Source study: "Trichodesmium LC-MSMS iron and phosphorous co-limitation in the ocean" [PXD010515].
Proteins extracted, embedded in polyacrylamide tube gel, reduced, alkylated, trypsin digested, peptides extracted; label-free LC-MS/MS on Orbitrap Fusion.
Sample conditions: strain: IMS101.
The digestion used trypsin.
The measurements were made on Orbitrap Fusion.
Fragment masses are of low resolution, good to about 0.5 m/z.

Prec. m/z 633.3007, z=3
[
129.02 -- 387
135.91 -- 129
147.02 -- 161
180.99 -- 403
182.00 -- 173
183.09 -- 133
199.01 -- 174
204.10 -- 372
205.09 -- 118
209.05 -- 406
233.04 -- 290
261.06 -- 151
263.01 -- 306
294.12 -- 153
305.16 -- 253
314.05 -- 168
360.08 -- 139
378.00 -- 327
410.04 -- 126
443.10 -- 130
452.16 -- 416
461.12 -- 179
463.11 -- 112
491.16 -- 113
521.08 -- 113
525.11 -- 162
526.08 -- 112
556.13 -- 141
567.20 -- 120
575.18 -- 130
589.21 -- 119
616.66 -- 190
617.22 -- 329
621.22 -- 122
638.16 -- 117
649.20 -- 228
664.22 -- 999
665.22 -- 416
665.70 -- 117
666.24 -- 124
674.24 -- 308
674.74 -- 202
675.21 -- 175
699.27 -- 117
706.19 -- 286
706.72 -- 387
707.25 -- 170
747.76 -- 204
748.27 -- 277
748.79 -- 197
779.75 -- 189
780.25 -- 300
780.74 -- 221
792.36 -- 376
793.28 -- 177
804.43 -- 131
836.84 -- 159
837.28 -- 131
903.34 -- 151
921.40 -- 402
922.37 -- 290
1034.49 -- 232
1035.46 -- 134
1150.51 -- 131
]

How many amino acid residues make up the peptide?
It has 16 residues.

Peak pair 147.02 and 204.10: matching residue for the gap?
The gap amounts to 57.08; the matching residue is glycine (G) at residue mass 57.02.

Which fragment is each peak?
147.02 [y(1)], 204.10 [y(2)], 305.16 [y(3)], 452.16 [y(4)], 567.20 [y(5)], 664.22 [y(6)], 792.36 [y(7)], 921.40 [y(8)], 461.12 [y(8)++], 1034.49 [y(9)], 575.18 [y(10)++], 706.72 [y(12)++], 780.25 [y(13)++], 836.84 [y(14)++], 129.02 [y(1)-H2O], 209.05 [b(2)-H2O], 199.01 [a(2)], 665.22 [y(6) M+1], 793.28 [y(7) M+1], 922.37 [y(8) M+1], 1035.46 [y(9) M+1]

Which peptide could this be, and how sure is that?
EPLFDM[+15.9949]DIEKPDFTGK [99%]

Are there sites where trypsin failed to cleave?
None.